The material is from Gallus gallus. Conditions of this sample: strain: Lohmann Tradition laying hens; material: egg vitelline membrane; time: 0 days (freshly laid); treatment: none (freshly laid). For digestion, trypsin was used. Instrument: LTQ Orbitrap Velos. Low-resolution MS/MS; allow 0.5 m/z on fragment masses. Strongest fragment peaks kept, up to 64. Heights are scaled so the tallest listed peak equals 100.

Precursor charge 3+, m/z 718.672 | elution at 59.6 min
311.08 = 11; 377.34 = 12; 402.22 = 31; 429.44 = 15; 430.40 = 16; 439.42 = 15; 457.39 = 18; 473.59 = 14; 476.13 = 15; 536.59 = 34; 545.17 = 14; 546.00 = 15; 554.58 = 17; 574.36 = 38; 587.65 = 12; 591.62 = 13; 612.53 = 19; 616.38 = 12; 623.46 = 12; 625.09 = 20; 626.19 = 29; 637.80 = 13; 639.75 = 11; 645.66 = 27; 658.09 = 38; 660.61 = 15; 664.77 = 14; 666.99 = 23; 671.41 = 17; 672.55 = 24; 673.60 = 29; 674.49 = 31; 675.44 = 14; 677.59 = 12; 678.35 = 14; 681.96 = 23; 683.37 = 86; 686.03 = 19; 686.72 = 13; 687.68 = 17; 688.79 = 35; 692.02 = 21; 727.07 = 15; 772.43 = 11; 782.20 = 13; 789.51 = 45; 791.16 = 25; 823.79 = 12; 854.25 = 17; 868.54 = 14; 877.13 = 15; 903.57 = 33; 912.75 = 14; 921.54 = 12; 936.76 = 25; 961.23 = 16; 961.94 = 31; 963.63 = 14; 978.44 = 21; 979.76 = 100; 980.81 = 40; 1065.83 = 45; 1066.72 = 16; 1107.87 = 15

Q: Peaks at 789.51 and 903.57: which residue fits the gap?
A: A gap of 114.06 fits asparagine (N), residue mass 114.04.

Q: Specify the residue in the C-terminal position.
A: R, arginine.

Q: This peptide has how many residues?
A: It has 20 residues.

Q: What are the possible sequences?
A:
1. YDSEKAELEWNSGATAAVGR [0.99]

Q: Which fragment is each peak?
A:
ion	m/z
y4	402.22
y6	574.36
y9	789.51
y10	903.57
b5	623.46
b11++	683.37
b12++	727.07
b14++	791.16
b16++	877.13
b17++	912.75
b18++	961.94
b11-H2O++	674.49
y18+++ or b10++	626.19